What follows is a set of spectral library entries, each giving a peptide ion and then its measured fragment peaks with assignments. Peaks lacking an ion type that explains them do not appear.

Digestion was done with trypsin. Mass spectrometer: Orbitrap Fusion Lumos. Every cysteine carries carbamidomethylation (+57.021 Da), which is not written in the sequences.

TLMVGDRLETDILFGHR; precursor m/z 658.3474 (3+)
104.053/0.019 imm(M)
110.071/0.015 imm(H)
120.081/0.014 imm(F)
175.119/0.061 y1
187.144/0.362 a2
215.139/0.153 b2
312.177/0.015 y2
346.179/0.033 b3
369.198/0.042 y3
516.268/0.092 y4
629.351/0.075 y5
670.361/0.011 y11-NH3++
742.434/0.073 y6
857.459/0.014 y7
958.507/0.027 y8
1087.547/0.019 y9
1200.630/0.017 y10
1231.590/0.072 b11
1344.670/0.014 b12
1356.737/0.082 y11
1471.759/0.021 y12
1511.769/0.032 y13-NH3
1528.786/0.314 y13
1610.831/0.026 y14-NH3
1627.853/0.454 y14
1741.877/0.099 y15-NH3
1758.891/1.000 y15
1871.973/0.041 y16
How sure: confident

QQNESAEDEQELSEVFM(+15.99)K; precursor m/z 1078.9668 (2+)
101.071/0.233 a1
120.081/0.238 imm(F)
129.102/0.262 y1-H2O
147.112/0.216 y1
217.082/0.146 internal-ES
226.082/0.397 internal-NE-H2O
230.149/0.322 y2-CH4SO
239.114/0.489 b2-H2O
240.097/0.963 b2-NH3
244.092/0.611 internal-NE
245.074/0.156 internal-ED
257.124/0.372 b2
258.106/0.252 internal-EQ
276.135/0.276 y2-H2O
294.147/0.782 y2
295.108/0.259 internal-FM(+15.99)
313.114/0.331 internal-NES-H2O
316.150/0.181 internal-SEV
331.124/0.159 internal-NES
353.155/0.235 b3-H2O
354.139/0.846 b3-NH3
377.218/0.753 y3-CH4SO
441.216/1.000 y3
476.287/0.486 y4-CH4SO
482.200/0.304 b4-H2O
483.180/0.721 b4-NH3
502.177/0.259 internal-EDEQ
540.284/0.520 y4
570.217/0.284 b5-NH3
605.328/0.212 y5-CH4SO
640.262/0.179 b6-H2O
669.325/0.311 y5
692.362/0.644 y6-CH4SO
756.364/0.513 y6
769.307/0.255 b7-H2O
805.444/0.328 y7-CH4SO
869.446/0.257 y7
884.335/0.431 b8-H2O
934.490/0.225 y8-CH4SO
998.482/0.159 y8
1013.375/0.322 b9-H2O
1141.442/0.165 b10-H2O
1270.487/0.325 b11-H2O
1370.615/0.141 y11
1506.699/0.157 y13-CH4SO
How sure: confident